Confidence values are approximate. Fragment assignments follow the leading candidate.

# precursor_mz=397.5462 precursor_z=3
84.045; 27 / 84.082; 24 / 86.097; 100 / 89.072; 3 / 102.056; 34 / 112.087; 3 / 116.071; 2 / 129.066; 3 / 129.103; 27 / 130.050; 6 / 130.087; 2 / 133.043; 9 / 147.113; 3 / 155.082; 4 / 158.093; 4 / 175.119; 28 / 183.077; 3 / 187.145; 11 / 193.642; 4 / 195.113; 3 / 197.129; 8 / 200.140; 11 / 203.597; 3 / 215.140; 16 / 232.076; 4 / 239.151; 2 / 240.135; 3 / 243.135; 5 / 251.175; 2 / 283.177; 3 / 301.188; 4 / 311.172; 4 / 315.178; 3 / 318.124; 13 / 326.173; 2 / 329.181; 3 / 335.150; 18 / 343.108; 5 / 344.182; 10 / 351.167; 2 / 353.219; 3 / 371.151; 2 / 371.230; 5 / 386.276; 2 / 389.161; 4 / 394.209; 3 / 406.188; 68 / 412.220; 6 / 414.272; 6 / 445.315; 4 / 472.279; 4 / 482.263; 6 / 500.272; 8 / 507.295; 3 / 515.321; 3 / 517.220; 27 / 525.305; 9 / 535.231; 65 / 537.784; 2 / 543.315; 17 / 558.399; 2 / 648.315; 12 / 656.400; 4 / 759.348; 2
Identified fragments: y1 +R 175.119; y2 +C(+57.02) 335.150; y3 +A 406.188; y3 2+ 203.597; y4 +E 535.231; y5 +I 648.315; b2 +AK 200.140; b3 +T 301.188; b4 +L 414.272; b5 +E 543.315; b6 +I 656.400; y1-NH3 158.093; y2-NH3 318.124; y3-NH3 389.161; y4-H2O 517.220; y6-H2O 759.348; b3-H2O 283.177; b5-H2O 525.305; a4 386.276; a5 515.321; int. TL-CO 187.145; int. TL-H2O 197.129; int. TL 215.140; int. AC(+57.02) 232.076; int. LE 243.135; int. TLE-H2O 326.173; int. TLE 344.182; int. KTLE 472.279; E-H2O immonium 84.045; K-NH3 immonium 84.082; L/I immonium 86.097; E immonium 102.056; R-NH3 immonium 112.087; C(cam) immonium 133.043
Interpretation: AKTLEIEAC(+57.02)R
Confidence: confident
Other contenders: -
PTMs: carbamidomethylation on C9
Molecular formula: C49H87N15O17S
Calculated monoisotopic mass: 1189.6125 Da
Mass error: +3.6 ppm
Measured neutral mass: 1189.617 Da

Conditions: Species listed for the study: Homo sapiens and Mus musculus. The sample: material: cortex; genotype: wild type; treatment: immunoprecipitation with anti-CUL3; time: adult; extract: immunoprecipitate. The enzyme used for digestion was trypsin. These are HCD spectra acquired on Q Exactive.